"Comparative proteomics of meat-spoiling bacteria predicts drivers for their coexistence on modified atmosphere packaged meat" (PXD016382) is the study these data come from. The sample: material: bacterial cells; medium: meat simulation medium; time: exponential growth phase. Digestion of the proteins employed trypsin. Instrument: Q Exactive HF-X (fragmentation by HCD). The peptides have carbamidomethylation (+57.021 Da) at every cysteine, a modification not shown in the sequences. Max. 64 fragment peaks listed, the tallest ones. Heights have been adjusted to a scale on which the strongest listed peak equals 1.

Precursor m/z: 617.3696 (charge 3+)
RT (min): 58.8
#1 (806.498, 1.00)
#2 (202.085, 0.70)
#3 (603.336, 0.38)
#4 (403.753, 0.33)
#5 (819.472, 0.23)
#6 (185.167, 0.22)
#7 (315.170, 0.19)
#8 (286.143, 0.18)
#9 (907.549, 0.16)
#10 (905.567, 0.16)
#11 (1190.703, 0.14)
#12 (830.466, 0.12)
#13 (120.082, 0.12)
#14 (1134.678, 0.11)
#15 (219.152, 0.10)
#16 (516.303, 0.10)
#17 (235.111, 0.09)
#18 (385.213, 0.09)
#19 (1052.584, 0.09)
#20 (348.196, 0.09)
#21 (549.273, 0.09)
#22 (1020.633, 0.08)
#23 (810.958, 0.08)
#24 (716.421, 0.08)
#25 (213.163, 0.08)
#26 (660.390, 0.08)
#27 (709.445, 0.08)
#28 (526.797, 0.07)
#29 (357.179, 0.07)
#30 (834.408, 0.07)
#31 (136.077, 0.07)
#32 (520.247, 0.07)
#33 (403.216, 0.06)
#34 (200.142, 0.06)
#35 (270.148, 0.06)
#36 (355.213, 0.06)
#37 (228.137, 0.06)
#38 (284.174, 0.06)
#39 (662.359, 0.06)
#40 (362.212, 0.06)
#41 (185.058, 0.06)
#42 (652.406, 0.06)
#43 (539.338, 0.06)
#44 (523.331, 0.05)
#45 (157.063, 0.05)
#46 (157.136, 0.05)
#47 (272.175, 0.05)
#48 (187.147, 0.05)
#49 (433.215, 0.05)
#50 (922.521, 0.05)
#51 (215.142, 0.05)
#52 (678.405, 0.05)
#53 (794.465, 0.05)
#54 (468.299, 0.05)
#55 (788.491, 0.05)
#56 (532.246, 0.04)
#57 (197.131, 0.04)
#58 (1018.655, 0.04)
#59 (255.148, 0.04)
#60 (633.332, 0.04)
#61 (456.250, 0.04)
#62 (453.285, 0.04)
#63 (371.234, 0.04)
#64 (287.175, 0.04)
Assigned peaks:
y2	272.175
y3	403.216
y4	516.303
y5	603.336
y6	716.421
y7	830.466
y15²⁺	819.472
b2	213.163
b8	794.465
b9	907.549
b10	1020.633
b11	1134.678
y2-NH3	255.148
y15-NH3²⁺	810.958
a2	185.167
DGL internal	286.143
Leading candidate: VIGVRPDGLLNISLMPR
Match probability: 99%
Share of listed intensity explained: 29%
Bond coverage: 9 of 16
Species: Carnobacterium maltaromaticum
Measured neutral mass: 1849.087 Da
Residues whose order the peaks leave open: V1-I2, G3-G8, P16-R17
Likely co-fragmented peptide: SNIYAIGDIVPGLALAHK (3+), giving b2 202.085, y2 284.174, b3 315.170, y3 355.213, y4 468.299, y5 539.338, b5 549.273, b6 662.359, y7 709.445, y8 806.498, b8 834.408, y9 905.567, y10 1018.655, y12 1190.703